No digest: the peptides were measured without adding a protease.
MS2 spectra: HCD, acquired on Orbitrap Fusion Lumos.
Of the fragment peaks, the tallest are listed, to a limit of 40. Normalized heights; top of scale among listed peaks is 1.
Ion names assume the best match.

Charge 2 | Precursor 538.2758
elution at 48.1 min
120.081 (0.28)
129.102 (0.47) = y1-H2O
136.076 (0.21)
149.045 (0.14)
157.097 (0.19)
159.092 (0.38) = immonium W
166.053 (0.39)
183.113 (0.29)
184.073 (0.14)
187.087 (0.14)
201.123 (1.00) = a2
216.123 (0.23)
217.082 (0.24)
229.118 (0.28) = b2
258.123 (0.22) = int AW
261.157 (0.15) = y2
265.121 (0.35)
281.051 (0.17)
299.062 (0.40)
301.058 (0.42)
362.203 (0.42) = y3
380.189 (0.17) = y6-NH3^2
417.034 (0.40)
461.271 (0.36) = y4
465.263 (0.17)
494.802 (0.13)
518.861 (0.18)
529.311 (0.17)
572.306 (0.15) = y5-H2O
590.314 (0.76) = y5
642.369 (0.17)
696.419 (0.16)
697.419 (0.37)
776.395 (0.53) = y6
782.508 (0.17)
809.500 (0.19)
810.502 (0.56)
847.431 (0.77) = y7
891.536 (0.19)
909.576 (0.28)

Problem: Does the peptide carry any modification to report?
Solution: No, none to report.

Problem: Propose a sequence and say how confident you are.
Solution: EVAWEVTNK - firm

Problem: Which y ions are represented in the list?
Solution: y2, y3, y4, y5, y6 and y7.